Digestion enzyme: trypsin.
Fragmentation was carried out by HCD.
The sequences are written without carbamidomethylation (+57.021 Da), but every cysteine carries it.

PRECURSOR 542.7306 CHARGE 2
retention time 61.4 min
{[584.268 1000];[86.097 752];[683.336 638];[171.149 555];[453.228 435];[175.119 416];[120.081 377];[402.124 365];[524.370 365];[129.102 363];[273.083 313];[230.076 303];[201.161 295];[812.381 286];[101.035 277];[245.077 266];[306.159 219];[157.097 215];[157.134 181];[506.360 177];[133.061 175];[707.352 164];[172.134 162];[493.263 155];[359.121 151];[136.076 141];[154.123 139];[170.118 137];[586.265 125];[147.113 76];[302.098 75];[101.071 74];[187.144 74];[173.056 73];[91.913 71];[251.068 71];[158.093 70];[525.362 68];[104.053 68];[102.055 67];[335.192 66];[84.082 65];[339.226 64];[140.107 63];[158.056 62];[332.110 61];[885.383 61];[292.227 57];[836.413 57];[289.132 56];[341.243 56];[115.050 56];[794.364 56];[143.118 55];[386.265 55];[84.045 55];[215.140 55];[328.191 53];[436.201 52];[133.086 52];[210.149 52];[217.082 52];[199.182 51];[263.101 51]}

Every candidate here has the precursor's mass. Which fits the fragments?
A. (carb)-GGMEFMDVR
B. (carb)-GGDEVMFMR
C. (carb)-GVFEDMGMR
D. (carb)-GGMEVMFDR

B; (carb)-GGDEVMFMR.

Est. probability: 0.99
Ions assigned: 584.268 y4, 683.336 y5, 453.228 y3, 175.119 y1, 120.081 imm F, 402.124 b4, 273.083 b3, 812.381 y6, 101.035 b1, 245.077 internal DE, 306.159 y2, 302.098 internal GDE, 173.056 internal GD, 158.093 y1-NH3, 104.053 imm M, 102.055 imm E, 158.056 b2, 289.132 y2-NH3, 794.364 y6-H2O, 84.045 imm E-H2O, 436.201 y3-NH3, 217.082 internal DE-CO